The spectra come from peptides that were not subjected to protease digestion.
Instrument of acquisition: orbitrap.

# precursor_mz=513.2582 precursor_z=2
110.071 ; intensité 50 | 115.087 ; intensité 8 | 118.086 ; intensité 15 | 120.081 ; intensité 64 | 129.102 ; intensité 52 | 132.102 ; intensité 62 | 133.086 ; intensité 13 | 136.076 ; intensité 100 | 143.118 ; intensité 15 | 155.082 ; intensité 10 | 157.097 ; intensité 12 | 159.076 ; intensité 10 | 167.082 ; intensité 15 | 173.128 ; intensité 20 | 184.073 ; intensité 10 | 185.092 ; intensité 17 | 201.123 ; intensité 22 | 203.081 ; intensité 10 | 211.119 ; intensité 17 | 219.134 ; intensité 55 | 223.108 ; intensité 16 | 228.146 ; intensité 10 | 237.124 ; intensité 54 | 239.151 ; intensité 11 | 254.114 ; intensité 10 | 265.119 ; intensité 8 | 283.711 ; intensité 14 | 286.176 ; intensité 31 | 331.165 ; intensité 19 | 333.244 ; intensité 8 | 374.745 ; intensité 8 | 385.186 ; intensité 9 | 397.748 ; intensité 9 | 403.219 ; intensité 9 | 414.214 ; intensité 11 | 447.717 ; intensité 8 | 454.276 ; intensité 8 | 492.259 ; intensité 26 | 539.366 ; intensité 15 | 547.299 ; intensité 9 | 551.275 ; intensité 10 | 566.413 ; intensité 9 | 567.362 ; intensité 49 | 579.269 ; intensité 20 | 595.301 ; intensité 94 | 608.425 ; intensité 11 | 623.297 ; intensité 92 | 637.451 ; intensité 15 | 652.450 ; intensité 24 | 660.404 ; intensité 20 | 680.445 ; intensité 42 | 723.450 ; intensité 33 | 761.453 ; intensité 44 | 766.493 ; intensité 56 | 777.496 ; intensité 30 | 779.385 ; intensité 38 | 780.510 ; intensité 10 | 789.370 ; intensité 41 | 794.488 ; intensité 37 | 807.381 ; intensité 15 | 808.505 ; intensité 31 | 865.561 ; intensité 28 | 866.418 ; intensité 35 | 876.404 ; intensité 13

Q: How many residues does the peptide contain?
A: It has 9 residues.

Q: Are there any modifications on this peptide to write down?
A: None.

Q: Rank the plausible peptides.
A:
* ARYTMPSSL: 99%

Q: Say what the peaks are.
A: 132.102 -> y1, 219.134 -> y2, 403.219 -> y4, 228.146 -> b2, 492.259 -> b4, 623.297 -> b5, 807.381 -> b7, 201.123 -> y2-H2O, 211.119 -> b2-NH3, 789.370 -> b7-H2O, 876.404 -> b8-H2O, 595.301 -> a5, 779.385 -> a7, 136.076 -> immonium Y

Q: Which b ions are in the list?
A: b2, b4, b5 and b7.

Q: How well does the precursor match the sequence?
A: The expected m/z is 513.2579, making the error +0.7 ppm.